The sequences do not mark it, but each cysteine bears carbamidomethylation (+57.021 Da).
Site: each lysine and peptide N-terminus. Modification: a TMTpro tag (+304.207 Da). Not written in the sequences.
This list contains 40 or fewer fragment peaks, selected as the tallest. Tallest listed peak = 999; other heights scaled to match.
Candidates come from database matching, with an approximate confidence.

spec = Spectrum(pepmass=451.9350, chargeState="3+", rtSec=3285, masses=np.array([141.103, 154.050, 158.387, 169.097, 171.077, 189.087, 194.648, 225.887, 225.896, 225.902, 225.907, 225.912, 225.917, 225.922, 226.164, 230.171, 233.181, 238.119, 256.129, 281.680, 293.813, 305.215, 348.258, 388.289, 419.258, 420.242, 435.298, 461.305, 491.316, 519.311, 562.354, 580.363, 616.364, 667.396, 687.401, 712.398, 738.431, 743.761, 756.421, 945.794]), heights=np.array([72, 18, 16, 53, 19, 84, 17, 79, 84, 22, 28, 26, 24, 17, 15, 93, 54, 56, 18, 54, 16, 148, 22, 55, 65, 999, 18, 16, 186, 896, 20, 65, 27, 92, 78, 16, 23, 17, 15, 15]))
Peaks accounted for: 141.103 [int(PA-CO)], 169.097 [int(PA)], 226.164 [y(1)++], 238.119 [int(PAS-H2O)], 256.129 [int(PAS)], 281.680 [y(2)-H2O++], 305.215 [whole tag], 420.242 [b(1)+], 491.316 [a(2)+], 519.311 [b(2)+], 562.354 [y(2)-H2O+], 580.363 [y(2)+], 616.364 [b(3)+], 667.396 [y(3)+], 687.401 [b(4)+], 738.431 [y(4)+], 756.421 [b(5)-H2O+]
Peptide: DVPASEK
Estimated confidence: secure
Elemental formula: C47[13C]14H102N10[15N]4O19
Monoisotopic mass: 1352.7797 Da
Mass error: +2.6 ppm
Share of listed intensity explained: 77%
Residues the ladder does not order: none

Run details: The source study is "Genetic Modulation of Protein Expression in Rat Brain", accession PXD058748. Origin (species): Rattus norvegicus. Experimental condition: material: whole brain. Digestion protease: trypsin. The mass spectrometer used was Orbitrap Fusion, with HCD as the fragmentation method.